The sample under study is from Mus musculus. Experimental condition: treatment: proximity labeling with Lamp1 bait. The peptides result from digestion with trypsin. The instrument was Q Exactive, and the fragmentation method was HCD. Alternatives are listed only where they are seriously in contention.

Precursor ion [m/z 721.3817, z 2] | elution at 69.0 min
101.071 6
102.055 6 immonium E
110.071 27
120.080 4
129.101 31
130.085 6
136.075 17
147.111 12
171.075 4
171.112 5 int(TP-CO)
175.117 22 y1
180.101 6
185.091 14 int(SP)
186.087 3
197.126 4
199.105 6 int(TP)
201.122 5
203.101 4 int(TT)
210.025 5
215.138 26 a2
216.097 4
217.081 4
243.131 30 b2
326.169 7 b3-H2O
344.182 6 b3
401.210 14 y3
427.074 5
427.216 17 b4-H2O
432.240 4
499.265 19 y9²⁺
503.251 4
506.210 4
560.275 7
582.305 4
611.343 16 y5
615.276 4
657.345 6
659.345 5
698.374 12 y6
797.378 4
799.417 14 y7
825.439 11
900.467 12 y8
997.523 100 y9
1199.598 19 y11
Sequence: LETTPTTSPLPER
Conf.: near certain
Other contenders: none
Modified residues: none
Chemical formula: C62H104N16O23
Matched intensity: 64%
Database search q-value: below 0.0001
Source protein: Leucine-rich repeat-containing protein 7 (Lrrc7, Q80TE7)